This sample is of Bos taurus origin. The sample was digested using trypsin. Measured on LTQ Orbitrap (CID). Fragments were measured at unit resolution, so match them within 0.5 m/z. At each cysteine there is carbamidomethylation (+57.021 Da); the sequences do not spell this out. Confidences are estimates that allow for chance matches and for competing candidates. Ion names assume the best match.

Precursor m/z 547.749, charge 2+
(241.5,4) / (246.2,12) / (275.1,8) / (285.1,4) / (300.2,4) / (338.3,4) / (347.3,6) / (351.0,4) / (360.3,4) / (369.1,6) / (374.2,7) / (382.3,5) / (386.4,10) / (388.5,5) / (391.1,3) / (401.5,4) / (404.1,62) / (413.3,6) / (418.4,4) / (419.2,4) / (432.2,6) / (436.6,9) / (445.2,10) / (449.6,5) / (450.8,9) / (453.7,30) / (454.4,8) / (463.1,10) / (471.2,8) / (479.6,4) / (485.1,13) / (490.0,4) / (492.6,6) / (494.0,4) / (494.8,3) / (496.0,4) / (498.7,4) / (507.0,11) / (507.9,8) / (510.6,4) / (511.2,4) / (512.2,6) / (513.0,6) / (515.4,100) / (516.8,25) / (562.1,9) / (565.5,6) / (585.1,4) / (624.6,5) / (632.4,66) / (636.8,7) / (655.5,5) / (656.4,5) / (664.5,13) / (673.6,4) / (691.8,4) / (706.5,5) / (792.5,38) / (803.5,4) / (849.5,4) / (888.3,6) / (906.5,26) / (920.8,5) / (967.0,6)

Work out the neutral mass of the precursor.
Subtract 1.00728 from the m/z and multiply the result by 2: 1093.483 Da.

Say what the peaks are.
m/z 246.2: y2+
m/z 360.3: a3+
m/z 463.1: y4+
m/z 485.1: b4+
m/z 632.4: b5+
m/z 792.5: b6+

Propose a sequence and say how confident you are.
LNCPFCGAR
Confidence: 90%
Competing matches: none in contention

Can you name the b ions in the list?
b4, b5 and b6.

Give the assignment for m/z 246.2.
It is y2+ at m/z 246.2: the last 2 residues (AR), charge 1+.

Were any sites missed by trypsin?
No, none.